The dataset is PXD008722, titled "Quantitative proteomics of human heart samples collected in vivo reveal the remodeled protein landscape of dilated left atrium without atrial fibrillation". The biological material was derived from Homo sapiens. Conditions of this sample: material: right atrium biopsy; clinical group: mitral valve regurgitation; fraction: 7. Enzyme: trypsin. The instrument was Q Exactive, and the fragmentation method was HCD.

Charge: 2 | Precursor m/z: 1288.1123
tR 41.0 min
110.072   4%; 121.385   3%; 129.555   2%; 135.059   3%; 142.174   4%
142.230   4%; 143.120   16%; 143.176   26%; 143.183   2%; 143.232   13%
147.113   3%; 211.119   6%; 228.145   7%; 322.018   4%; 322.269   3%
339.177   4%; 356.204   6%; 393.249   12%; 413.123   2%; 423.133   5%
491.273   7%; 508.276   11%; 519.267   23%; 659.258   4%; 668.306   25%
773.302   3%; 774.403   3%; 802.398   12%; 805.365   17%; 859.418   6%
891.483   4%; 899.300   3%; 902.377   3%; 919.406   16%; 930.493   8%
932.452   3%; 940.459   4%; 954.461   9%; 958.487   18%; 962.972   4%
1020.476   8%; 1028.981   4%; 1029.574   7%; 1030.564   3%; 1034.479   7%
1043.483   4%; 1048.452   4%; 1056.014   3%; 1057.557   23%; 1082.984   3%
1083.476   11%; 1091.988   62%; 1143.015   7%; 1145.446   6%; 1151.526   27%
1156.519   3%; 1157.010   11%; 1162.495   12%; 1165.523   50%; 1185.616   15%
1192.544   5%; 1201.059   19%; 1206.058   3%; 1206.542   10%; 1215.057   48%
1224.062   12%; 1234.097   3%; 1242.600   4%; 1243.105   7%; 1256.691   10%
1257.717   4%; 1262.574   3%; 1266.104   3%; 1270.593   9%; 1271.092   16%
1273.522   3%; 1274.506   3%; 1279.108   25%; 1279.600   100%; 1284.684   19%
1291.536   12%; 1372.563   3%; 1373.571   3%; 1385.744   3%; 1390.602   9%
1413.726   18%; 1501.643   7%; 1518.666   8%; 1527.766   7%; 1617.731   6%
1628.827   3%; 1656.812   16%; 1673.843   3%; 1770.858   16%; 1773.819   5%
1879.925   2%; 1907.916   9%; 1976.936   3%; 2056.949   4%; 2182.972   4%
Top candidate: ARQYPWGVVQVENENHC(+57.02)DFVK (prob. 99%)
PTMs: carbamidomethylation on C17
Monoisotopic mass: 2574.2074 Da
Mass error: +1.0 ppm
Matched intensity: 75%
Cleavages seen: 18 of 20
Order taken from the database: A1-R2, P5-W6
Assignments: 1279.60: precursor-NH3++, 1091.99: b18++, 1165.52: b19++, 1215.06: b20++, 668.31: y5, 1279.11: precursor-H2O++, 519.27: b4, 1057.56: b9, 1284.68: b11, 1413.73: b12, 958.49: b8, 805.37: y6, 1656.81: b14, 919.41: y7, 1770.86: b15, 1185.62: b10, 1162.50: y9, 393.25: y3, 1291.54: y10, 802.40: b6, 1083.48: b18-NH3++, 508.28: y4, 1157.01: b19-NH3++, 1206.54: b20-NH3++, 1256.69: a11, 1907.92: b16, 954.46: b16++, 1390.60: y11, 1518.67: y12, 1020.48: y17-NH3++, 930.49: a8, 1034.48: b17++, 228.15: b2, 491.27: a4, 1501.64: y12-NH3, 1527.77: b13, 1617.73: y13, 211.12: b2-NH3, 356.20: b3, 859.42: b7, 423.13: int. C(+57.02)DF, 1773.82: y15, 1048.45: y8, 2056.95: y17, 110.07: imm(H), 1028.98: y17++, 339.18: b3-NH3, 2182.97: b18, 1628.83: a14, 1273.52: y10-H2O, 774.40: a6, 1373.57: y11-NH3, 1274.51: y10-NH3, 147.11: y1, 1156.52: b19-H2O++, 902.38: y7-NH3, 1082.98: b18-H2O++, 1206.06: b20-H2O++, 413.12: int. HC(+57.02)D, 1879.93: a16